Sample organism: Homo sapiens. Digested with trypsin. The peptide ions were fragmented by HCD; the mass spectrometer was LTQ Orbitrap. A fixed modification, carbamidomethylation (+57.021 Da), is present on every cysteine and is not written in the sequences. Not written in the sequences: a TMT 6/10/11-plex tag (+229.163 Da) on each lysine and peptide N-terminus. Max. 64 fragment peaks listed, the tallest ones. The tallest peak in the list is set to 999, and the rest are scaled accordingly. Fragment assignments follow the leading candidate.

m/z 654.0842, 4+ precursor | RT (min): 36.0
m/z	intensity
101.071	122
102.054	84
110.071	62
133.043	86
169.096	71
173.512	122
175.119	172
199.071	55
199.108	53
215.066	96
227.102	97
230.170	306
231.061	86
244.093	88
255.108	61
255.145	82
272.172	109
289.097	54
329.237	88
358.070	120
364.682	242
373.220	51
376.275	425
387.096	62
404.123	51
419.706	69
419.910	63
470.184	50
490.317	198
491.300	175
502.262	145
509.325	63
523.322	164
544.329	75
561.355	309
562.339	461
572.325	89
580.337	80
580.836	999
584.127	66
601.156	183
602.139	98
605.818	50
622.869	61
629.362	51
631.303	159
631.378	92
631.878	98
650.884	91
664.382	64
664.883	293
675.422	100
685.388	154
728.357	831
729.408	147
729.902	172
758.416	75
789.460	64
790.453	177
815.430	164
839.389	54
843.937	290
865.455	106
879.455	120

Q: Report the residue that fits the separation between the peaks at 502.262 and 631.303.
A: Measured gap 129.041 versus residue mass 129.043: a match to glutamate (E).

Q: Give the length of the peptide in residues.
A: It contains 21 residues.

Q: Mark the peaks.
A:
580.84	b7++
728.36	y6+
230.17	intact tag
664.88	b9++
843.94	b13++
364.68	y6++
175.12	y1+
815.43	b12++
523.32	b6++
631.30	y5+
729.41	b10++
502.26	y4+
101.07	imm(Q)
879.46	b14++
272.17	y2+
227.10	internal PE
572.33	b7-NH3++
244.09	internal DGA
329.24	b1+
102.05	imm(E)
255.15	y2-NH3+
544.33	b3+
169.10	internal PA
419.71	y7-H2O++
839.39	y7-NH3+
199.11	internal TP
629.36	b8++
373.22	y3+

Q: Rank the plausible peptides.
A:
1. VSQGSKDPAEGDGAQPEETPR - confident, 99%

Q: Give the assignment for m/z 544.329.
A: What appears at m/z 544.329 is b3+, namely the first 3 residues (VSQ), charge 1+.

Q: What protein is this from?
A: Neutral alpha-glucosidase AB (GANAB, Q14697), residues 186 to 206.

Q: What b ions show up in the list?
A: b1, b3, b6, b7, b8, b9, b10, b12, b13 and b14.